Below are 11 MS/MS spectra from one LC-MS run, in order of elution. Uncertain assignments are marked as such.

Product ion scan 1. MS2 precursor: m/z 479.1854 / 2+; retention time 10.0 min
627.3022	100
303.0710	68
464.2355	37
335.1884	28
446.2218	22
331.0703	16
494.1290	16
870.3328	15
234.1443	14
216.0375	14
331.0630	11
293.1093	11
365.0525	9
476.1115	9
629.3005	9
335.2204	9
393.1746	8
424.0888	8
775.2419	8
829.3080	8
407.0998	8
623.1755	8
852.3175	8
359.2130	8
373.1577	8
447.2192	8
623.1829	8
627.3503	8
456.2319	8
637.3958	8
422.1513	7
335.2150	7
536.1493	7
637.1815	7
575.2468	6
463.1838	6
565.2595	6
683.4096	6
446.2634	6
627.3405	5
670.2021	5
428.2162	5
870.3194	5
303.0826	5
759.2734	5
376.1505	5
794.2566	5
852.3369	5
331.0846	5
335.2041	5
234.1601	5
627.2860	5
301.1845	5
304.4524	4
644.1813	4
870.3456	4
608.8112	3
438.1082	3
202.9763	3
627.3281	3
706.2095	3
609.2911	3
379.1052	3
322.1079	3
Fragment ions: {"y2": 234.14, "a2": 303.07, "b2": 331.07, "y3": 335.19, "internal Y(ph)Y-CO": 379.11, "internal Y(ph)Y": 407.10, "y4-H2O": 446.22, "y4": 464.24, "b3": 494.13, "y5-H2O": 609.29, "b4": 623.18, "y5": 627.30, "b5-H2O": 706.21, "y6-H2O": 852.32, "y6": 870.33}
Ranked matches:
1. SY(ph)YETSK, 0.99
Elemental formula: C39H57N8O18P; Calculated monoisotopic mass: 956.3528 Da; Bonds covered: 5 of 6; Source protein: Melanoma-associated antigen D2 (MAGED2, Q9UNF1); Stretches of unproven order: S6-K7

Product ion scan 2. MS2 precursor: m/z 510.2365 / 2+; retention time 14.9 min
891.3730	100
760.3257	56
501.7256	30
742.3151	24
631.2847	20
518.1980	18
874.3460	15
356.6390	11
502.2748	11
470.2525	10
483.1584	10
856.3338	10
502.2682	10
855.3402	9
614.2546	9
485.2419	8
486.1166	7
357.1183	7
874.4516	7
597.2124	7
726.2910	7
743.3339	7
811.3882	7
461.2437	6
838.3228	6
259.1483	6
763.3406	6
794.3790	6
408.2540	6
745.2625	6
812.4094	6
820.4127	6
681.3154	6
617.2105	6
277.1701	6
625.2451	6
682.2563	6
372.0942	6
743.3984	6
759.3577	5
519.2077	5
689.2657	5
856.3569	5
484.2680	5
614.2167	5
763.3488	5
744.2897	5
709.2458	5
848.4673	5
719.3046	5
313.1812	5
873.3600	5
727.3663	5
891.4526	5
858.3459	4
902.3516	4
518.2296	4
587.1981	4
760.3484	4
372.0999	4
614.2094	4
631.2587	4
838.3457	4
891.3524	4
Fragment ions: {"internal IY(ph)": 357.12, "internal Y(ph)Q": 372.09, "precursor-H3PO4++": 461.24, "b4-NH3": 485.24, "precursor-NH3++": 501.73, "b4": 502.27, "y3": 518.20, "internal EIY(ph)Q": 614.22, "y4-NH3": 614.25, "y4": 631.28, "y5-H2O": 742.32, "y5": 760.33, "b6-H2O": 855.34, "b6-NH3": 856.33, "b6": 873.36, "y6-NH3": 874.35, "y6": 891.37}
Ranked matches:
1. KMEIY(ph)QK, 0.99
Elemental formula: C42H71N10O15PS; Calculated monoisotopic mass: 1018.4559 Da; Bonds covered: 5 of 6; Source protein: CDK-activating kinase assembly factor MAT1 (MNAT1, P51948); Stretches of unproven order: Y5-Q6

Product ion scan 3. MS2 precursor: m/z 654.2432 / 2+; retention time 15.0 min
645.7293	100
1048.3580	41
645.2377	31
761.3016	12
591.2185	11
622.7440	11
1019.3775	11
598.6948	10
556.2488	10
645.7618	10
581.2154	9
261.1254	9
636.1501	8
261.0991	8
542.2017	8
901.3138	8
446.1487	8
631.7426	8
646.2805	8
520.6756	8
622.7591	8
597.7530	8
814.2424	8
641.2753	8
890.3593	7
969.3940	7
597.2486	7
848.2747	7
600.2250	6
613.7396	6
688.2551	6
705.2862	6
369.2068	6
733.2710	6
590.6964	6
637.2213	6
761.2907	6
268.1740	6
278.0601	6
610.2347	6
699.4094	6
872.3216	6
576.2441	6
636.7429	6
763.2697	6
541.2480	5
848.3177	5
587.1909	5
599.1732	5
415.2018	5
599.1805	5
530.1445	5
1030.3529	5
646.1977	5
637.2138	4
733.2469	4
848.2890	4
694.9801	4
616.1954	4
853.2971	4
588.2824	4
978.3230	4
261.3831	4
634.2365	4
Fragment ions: {"a2": 261.10, "y8-H2O++": 581.22, "b5-H2O": 616.20, "precursor-H2O++": 645.24, "precursor-NH3++": 645.73, "y5": 761.30, "b6-H2O": 763.27, "y6-H2O": 872.32, "y6": 890.36, "b7-NH3": 901.31, "y7": 1019.38}
Ranked matches:
1. QC(cam)EESFHY(ph)K, 0.85
2. other, 0.15
Elemental formula: C53H75N14O21PS; Calculated monoisotopic mass: 1306.4690 Da; Bonds covered: 3 of 8; Source protein: Zinc finger protein 507 (ZNF507, Q8TCN5); Stretches of unproven order: Q1-C2, S5-K9

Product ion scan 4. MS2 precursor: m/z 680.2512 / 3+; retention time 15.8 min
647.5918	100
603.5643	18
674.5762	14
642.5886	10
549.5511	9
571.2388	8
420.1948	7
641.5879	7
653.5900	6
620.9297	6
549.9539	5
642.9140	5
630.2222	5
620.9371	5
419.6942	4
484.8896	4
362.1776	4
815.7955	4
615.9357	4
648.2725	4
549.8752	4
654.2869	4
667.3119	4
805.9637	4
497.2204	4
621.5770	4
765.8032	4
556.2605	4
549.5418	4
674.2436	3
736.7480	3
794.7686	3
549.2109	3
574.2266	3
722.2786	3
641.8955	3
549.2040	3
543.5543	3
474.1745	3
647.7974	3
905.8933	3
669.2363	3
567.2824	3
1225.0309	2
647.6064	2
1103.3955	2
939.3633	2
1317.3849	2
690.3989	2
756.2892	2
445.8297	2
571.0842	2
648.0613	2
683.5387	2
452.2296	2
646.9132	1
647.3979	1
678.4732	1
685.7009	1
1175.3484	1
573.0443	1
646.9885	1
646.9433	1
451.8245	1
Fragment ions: {"y6++": 362.18, "y7++": 419.69, "y4": 452.23, "y14+++": 603.56, "precursor-H3PO4+++": 647.59, "precursor-H2O+++": 674.24, "precursor-NH3+++": 674.58, "b11++": 736.75}
Ranked matches:
1. DDY(ph)PSRGY(ph)SDRDGYGR, 0.35
2. DDY(ph)PSRGYS(ph)DRDGYGR, 0.20
3. DDY(ph)PS(ph)RGYSDRDGYGR, 0.20
4. DDYPS(ph)RGY(ph)SDRDGYGR, 0.05
5. other, 0.20
The peaks do not settle the modification site.

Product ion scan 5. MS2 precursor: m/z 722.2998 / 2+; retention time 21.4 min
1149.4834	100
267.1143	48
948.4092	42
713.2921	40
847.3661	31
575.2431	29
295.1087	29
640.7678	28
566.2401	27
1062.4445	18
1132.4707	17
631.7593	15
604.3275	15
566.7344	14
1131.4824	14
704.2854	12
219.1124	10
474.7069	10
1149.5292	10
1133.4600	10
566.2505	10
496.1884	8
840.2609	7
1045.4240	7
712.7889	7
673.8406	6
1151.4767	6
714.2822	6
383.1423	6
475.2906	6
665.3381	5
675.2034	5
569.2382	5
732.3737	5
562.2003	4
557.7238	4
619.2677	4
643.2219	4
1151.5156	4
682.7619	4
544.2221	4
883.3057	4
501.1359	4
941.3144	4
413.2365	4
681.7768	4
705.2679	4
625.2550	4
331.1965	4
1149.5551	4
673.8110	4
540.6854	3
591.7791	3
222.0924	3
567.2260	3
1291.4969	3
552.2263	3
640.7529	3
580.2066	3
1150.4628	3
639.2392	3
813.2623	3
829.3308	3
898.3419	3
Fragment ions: {"a2": 267.11, "b2": 295.11, "y7++": 474.71, "y4": 475.29, "b4": 496.19, "internal Y(ph)EQ": 501.14, "y9-H2O++": 566.24, "y9-NH3++": 566.73, "y9++": 575.24, "b5-NH3": 580.21, "y5": 604.33, "y10-H2O++": 631.76, "y10++": 640.77, "precursor-H2O++": 713.29, "b6": 840.26, "y6": 847.37, "y7": 948.41, "y8-NH3": 1045.42, "y8": 1062.44, "y9-H2O": 1131.48, "y9-NH3": 1132.47, "y9": 1149.48}
Ranked matches:
1. YMSNTY(ph)EQLSK, 0.99
Elemental formula: C59H91N14O24PS; Calculated monoisotopic mass: 1442.5789 Da; Bonds covered: 7 of 10; Source protein: Ubiquitin carboxyl-terminal hydrolase 4 (USP4, Q13107); Stretches of unproven order: Q8-K11

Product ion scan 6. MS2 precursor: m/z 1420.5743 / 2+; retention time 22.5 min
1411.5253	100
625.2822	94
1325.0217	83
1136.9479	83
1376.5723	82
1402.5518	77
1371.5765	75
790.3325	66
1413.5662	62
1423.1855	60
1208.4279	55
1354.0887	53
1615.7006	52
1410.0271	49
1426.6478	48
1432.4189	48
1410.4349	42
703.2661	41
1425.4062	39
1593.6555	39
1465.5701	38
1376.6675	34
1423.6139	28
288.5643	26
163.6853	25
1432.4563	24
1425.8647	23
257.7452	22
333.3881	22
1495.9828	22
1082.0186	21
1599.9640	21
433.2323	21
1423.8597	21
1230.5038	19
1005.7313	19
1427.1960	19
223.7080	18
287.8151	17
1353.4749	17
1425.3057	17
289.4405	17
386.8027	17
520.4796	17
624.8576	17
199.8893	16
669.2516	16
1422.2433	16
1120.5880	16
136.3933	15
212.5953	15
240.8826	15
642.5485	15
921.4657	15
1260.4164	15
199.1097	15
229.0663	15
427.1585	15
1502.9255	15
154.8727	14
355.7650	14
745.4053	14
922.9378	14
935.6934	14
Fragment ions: {"b6": 703.27, "y11": 1208.43, "b11-NH3": 1230.50, "precursor-H3PO4++": 1371.58, "y14": 1465.57, "y15": 1593.66, "b15-NH3": 1615.70}
Ranked matches:
1. ENMAQESSIQEQGVTSNTSDSES(ph)SSK, 0.15
2. ENMAQESSIQEQGVTSNTSDSESS(ph)SK, 0.15
3. ENMAQESSIQEQGVTSNTSDS(ph)ESSSK, 0.10
4. ENMAQESSIQEQGVTSNTSDSESSS(ph)K, 0.10
5. other, 0.50
The peaks do not settle the modification site.

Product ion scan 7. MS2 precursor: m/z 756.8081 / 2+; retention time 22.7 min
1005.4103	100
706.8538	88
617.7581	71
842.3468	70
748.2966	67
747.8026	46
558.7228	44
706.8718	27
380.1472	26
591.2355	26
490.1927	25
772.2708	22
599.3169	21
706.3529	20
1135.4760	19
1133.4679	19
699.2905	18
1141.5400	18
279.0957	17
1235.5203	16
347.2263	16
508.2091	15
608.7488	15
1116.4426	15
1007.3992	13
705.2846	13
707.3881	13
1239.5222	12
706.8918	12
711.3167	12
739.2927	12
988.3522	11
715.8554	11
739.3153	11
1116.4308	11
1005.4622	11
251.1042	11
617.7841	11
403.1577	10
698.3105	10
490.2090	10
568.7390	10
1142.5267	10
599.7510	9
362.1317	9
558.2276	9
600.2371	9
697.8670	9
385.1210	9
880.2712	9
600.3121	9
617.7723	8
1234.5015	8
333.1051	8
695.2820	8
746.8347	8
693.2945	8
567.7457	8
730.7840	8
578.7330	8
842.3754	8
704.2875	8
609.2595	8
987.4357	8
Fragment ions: {"a2": 251.10, "b2": 279.10, "y3": 347.23, "b3-H2O": 362.13, "b3": 380.15, "b4-H2O": 490.19, "b4": 508.21, "y8-H2O++": 558.23, "y8-NH3++": 558.72, "y5": 599.32, "y9-H2O++": 608.75, "y9-NH3++": 609.26, "y9++": 617.76, "y10++": 699.29, "precursor-H2O++": 747.80, "precursor-NH3++": 748.30, "y6": 842.35, "y7": 1005.41, "y8-NH3": 1116.44, "y8": 1133.47, "y9": 1234.50}
Ranked matches:
1. DYTQYY(ph)DHISK, 0.98
Elemental formula: C65H90N15O25P; Calculated monoisotopic mass: 1511.5970 Da; Bonds covered: 7 of 10; Source protein: Translation initiation factor eIF2 assembly protein (CDC123, O75794); Stretches of unproven order: D7-H8, I9-K11

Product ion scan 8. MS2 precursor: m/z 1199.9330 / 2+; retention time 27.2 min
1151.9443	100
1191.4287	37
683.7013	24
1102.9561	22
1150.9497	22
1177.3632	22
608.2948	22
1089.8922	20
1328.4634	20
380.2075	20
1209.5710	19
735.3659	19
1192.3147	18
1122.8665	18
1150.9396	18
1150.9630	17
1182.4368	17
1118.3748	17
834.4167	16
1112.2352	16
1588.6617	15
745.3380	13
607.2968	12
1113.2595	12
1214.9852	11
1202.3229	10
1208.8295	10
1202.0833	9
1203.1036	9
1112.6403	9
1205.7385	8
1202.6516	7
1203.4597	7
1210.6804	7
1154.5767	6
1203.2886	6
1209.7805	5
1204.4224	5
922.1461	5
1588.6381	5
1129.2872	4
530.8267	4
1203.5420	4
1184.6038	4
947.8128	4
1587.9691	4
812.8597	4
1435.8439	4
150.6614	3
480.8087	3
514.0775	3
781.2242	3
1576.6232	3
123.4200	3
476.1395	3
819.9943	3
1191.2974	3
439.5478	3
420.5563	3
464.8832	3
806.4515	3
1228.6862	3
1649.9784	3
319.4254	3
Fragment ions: {"y5": 607.30, "y6": 735.37, "y14-H3PO4++": 745.34, "y7": 834.42, "y19++": 1089.89, "b20-NH3++": 1118.37, "precursor-H3PO4++": 1150.95, "b10": 1191.30, "precursor-NH3++": 1191.43}
Ranked matches:
1. YGGDS(ph)DHPS(ph)DGETSVQPMMTK, 0.45
2. YGGDS(ph)DHPSDGETS(ph)VQPMMTK, 0.20
3. Y(ph)GGDSDHPS(ph)DGETSVQPMMTK, 0.05
4. YGGDSDHPS(ph)DGETS(ph)VQPMMTK, 0.05
5. other, 0.25
The peaks do not settle the modification site.

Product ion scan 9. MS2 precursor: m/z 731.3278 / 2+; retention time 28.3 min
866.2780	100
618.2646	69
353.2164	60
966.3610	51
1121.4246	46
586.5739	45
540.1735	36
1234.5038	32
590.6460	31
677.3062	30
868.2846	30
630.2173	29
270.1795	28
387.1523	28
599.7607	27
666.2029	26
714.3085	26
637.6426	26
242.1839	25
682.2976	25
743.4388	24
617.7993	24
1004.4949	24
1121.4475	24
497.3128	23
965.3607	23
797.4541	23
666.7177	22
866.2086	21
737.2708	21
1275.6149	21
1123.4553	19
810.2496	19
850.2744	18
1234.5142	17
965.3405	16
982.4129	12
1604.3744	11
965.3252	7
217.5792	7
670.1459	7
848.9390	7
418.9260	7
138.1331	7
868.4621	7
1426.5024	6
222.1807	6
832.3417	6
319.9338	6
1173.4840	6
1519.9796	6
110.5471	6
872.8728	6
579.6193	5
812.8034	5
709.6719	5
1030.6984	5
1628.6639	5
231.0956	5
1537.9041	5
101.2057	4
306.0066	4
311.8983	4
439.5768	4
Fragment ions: {"b5": 497.31, "b9": 797.45, "y7": 866.28, "y8": 965.34, "y10": 1121.42, "y11": 1234.51}
Ranked matches:
1. VQIGVVGGSDY(ph)C(cam)K, 0.90
Elemental formula: C59H97N16O23PS; Calculated monoisotopic mass: 1460.6371 Da; Bonds covered: 5 of 12; Source protein: Phosphomannomutase 1 (PMM1, Q92871); Stretches of unproven order: V1-Q2, G4-V5, G7-S9, D10-K13

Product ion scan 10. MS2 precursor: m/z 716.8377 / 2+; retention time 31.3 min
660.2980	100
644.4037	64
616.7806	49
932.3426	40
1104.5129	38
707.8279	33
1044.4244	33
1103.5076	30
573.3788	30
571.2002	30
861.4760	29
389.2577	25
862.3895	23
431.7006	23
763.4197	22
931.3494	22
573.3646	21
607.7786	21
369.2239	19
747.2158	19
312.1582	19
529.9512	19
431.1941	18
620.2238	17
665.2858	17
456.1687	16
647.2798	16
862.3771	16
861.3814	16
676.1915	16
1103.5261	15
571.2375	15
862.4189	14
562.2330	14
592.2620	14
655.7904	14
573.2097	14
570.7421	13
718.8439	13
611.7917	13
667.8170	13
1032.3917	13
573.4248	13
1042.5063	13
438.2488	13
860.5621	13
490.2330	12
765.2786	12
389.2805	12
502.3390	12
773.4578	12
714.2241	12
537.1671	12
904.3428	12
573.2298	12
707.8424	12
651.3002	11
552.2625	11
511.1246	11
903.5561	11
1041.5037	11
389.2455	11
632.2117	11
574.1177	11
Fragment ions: {"b3-H2O": 312.16, "y3": 389.25, "y4": 502.34, "y9++": 552.26, "y5": 573.38, "y10-H2O++": 607.78, "y10++": 616.78, "y6": 644.40, "y11-H2O++": 651.30, "y11++": 660.30, "precursor-H2O++": 707.83, "y7": 773.46, "b8": 931.35, "b9": 1044.42, "y9": 1103.51, "y9 isotope": 1104.51}
Ranked matches:
1. ISEY(ph)SEAAITIR, 0.80
2. ISEYS(ph)EAAITIR, 0.20
The peaks do not settle the modification site.
Source protein: Probable ATP-dependent RNA helicase DDX46 (DDX46, Q7L014)

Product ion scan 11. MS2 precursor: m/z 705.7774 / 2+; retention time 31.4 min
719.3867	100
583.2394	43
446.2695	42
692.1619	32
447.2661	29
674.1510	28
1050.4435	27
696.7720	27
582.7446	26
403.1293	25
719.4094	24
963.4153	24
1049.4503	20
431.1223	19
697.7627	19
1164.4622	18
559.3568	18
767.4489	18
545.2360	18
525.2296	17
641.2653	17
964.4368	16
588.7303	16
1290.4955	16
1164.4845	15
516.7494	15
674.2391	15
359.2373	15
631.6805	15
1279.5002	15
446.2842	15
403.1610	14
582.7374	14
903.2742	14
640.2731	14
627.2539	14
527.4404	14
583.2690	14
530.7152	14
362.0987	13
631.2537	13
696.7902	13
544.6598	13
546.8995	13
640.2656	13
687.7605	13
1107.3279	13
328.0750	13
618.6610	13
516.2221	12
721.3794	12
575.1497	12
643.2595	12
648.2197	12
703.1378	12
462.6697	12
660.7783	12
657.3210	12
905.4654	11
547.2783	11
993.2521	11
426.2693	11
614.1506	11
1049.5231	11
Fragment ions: {"y3": 359.24, "b3": 362.10, "b4-H2O": 431.12, "y4": 446.27, "y8-H2O++": 516.22, "y8++": 525.23, "y5": 559.36, "y9++": 582.74, "y10-H2O++": 631.25, "y10++": 640.27, "b5-H2O": 674.15, "b5": 692.16, "precursor-H2O++": 696.77, "y6": 719.39, "y8": 1049.45, "y9": 1164.48, "y10": 1279.50}
Ranked matches:
1. MDDSY(ph)C(cam)LSALR, 0.99
Elemental formula: C54H88N15O23PS2; Calculated monoisotopic mass: 1409.5357 Da; Bonds covered: 7 of 10; Source protein: Genetic suppressor element 1 (GSE1, Q14687); Stretches of unproven order: S4-Y5, A9-R11

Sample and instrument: Species sampled: Homo sapiens. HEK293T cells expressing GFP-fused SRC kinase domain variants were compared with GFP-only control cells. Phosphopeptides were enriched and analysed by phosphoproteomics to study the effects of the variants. The sample: strain: HEK293T; material: cell lysate; extract: TiO2 phosphopeptide enrichment. Digest: trypsin.